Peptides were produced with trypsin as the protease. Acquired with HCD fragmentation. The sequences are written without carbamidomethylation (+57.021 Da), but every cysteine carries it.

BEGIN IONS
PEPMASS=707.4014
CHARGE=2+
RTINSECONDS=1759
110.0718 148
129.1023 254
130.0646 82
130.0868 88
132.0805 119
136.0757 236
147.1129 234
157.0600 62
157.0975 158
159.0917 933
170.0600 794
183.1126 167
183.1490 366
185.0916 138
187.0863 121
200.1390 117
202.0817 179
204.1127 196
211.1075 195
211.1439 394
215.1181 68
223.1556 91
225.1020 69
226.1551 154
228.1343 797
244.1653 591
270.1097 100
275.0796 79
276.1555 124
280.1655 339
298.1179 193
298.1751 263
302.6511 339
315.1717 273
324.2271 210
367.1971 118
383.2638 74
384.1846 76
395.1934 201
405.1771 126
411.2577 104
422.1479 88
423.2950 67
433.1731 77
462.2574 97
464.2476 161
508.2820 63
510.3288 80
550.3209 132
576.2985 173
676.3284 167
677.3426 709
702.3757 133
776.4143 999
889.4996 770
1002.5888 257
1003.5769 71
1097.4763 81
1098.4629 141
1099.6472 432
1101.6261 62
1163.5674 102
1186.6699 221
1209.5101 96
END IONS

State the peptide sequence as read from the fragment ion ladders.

Neutral mass 1412.788 Da (precursor m/z 707.4014, 2+).

y ladder, starting at 19.018 for water plus a proton, read from the C-terminus:
y1 147.1129: +128.0951 = K
y2 276.1555: +129.0426 = E
y4 462.2574: +186.1019 = a gap (could be S + V, in either order)
y5 576.2985: +114.0411 = N
y6 677.3426: +101.0441 = T
y7 776.4143: +99.0717 = V
y8 889.4996: +113.0853 = L/I
y9 1002.5888: +113.0892 = L/I
y10 1099.6472: +97.0584 = P
y11 1186.6699: +87.0227 = S
From the last y ion up to MH+: 227.13 = a gap (could be A + R, or L/I + N, or Q + V, in either order)

Sequence with mass gaps: <gap 227.13>SPLLVTN<gap 186.1019>EK. I and L are not distinguished.

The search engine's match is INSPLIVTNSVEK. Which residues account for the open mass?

IN weighs 227.127, for the gap of 227.13.
SV weighs 186.100, for the gap of 186.1019.
The peptide's calculated mass is 1412.787 Da.

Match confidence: 99%
Ion assignments: {"129.10": "y1-H2O", "130.09": "y1-NH3", "147.11": "y1", "157.10": "internal-SP-CO", "183.15": "internal-PL-CO", "185.09": "internal-SP", "200.14": "a2", "202.08": "internal-NS", "211.11": "b2-NH3", "211.14": "internal-PL", "228.13": "b2", "276.16": "y2", "280.17": "internal-SPL-H2O", "298.18": "internal-SPL", "324.23": "internal-PLI", "395.19": "b4-NH3", "411.26": "internal-SPLI", "423.30": "internal-PLIV", "462.26": "y4", "508.28": "b5-NH3", "550.32": "y10^2", "576.30": "y5", "677.34": "y6", "776.41": "y7", "889.50": "y8", "1002.59": "y9", "1099.65": "y10", "1186.67": "y11"}